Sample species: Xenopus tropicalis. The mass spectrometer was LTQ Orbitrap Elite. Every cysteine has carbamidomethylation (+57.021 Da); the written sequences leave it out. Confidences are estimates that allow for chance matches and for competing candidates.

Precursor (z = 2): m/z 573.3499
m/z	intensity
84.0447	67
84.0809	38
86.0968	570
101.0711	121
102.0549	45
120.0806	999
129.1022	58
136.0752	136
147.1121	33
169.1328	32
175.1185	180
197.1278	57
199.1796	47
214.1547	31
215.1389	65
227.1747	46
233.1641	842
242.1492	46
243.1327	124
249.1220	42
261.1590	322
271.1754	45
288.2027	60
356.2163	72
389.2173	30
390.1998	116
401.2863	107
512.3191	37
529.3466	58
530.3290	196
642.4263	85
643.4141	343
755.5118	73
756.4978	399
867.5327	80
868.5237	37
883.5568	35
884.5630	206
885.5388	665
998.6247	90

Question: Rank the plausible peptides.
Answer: FLQ[+0.9840]LIQ[+0.9840]LLR
Estimated probability: 0.99

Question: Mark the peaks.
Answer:
175.1185,y1
288.2027,y2
401.2863,y3
530.3290,y4
643.4141,y5
756.4978,y6
885.5388,y7
998.6247,y8
261.1590,b2
390.1998,b3
271.1754,y2-NH3
512.3191,y4-H2O
233.1641,a2
199.1796,internal LI-CO
215.1389,internal LQ[+0.9840]-CO
227.1747,internal LI
243.1327,internal LQ[+0.9840]
356.2163,internal LQ[+0.9840]L
86.0968,Imm-L/I
120.0806,Imm-F